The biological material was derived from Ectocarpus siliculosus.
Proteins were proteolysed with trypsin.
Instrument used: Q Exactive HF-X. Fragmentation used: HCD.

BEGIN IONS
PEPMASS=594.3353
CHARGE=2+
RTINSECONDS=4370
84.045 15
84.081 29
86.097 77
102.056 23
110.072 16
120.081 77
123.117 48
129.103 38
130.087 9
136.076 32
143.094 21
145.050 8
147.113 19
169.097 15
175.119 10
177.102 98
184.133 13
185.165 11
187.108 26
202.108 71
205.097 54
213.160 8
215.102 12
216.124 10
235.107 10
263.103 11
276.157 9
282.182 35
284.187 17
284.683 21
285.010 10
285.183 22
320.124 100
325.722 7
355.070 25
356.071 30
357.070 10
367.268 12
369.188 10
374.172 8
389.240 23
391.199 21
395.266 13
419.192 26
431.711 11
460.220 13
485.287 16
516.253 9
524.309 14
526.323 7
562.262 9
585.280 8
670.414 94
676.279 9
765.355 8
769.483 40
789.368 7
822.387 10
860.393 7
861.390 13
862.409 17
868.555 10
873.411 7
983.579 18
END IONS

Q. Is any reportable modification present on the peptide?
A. No, there is none to report.

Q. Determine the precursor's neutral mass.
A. With 1.00728 as the proton mass, (m/z − 1.00728) × 2 = 1186.656 Da.

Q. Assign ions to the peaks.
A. E-H2O immonium 84.045; K-NH3 immonium 84.081; L/I immonium 86.097; E immonium 102.056; F immonium 120.081; y1-H2O 129.103; y1-NH3 130.087; y1 147.113; int. PA 169.097; a2 177.102; int. DV-CO 187.108; b2 205.097; int. DV 215.102; int. FD-CO 235.107; int. FD 263.103; y2 276.157; int. PAI 282.182; b3 320.124; y3 389.240; a4 391.199; int. PAII 395.266; b4 419.192; int. PAIIE 524.309; y6 670.414; y7 769.483; y8 868.555; y9 983.579

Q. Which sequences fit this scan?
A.
#1 GFDVVPAIIEK (0.99)

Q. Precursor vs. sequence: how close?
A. We calculate m/z 594.3372, so the error is -3.1 ppm.

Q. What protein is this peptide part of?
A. GDP-mannose 6-dehydrogenase (ALGD1, D7G3J5), residues 45 to 55 (not unique: other genes encoding it, 1).

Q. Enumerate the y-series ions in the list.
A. y1, y2, y3, y6, y7, y8 and y9.